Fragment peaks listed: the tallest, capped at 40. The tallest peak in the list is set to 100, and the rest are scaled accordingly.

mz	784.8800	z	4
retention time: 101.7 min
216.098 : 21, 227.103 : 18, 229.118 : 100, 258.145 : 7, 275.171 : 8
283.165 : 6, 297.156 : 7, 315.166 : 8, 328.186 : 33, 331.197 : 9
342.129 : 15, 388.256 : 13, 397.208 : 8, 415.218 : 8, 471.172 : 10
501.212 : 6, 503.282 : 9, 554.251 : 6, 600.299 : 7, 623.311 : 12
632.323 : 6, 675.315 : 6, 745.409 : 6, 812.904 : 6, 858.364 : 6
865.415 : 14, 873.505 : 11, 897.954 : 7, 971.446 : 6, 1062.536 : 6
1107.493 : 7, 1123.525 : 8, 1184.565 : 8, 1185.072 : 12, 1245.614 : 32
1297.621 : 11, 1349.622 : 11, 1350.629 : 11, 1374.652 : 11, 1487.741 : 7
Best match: DIVSQPEDESELGLHLEPC[Carbamidomethyl]DKLEDLQK (confidence 99%)
Modified residues: carbamidomethylation on C19; Theoretical neutral mass: 3135.4918 Da; Precursor mass error: -0.3 ppm; Intensity explained: 83%; Cleavages seen: 17 of 26; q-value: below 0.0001; Residues whose order the peaks leave open: D1-I2, P6-E7, D8-E9, S10-L12, G13-L14, P18-D20, Q26-K27
Annotated peaks: 216.098 -> int(SQ); 227.103 -> int(PE); 229.118 -> b2; 258.145 -> y2-NH3; 275.171 -> y2; 297.156 -> int(VSQ-H2O); 315.166 -> int(VSQ); 328.186 -> b3; 342.129 -> int(PED); 388.256 -> y3; 397.208 -> b4-H2O; 415.218 -> b4; 471.172 -> int(PEDE); 501.212 -> int(PC[Carbamidomethyl]DK); 503.282 -> y4; 623.311 -> y10^2+; 632.323 -> y5; 745.409 -> y6; 812.904 -> y13^2+; 865.415 -> y22^3+; 873.505 -> y7; 897.954 -> y15^2+; 1062.536 -> y18^2+; 1184.565 -> y20^2+; 1185.072 -> y20^2+ M+1; 1245.614 -> y10; 1297.621 -> y22^2+; 1374.652 -> y11; 1487.741 -> y12

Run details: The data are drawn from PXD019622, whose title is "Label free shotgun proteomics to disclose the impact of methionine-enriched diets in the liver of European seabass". Sample source (organism): Dicentrarchus labrax. Conditions of this sample: material: liver; time: 85 days of feeding. Cleaved with trypsin. Spectrometer: Q Exactive.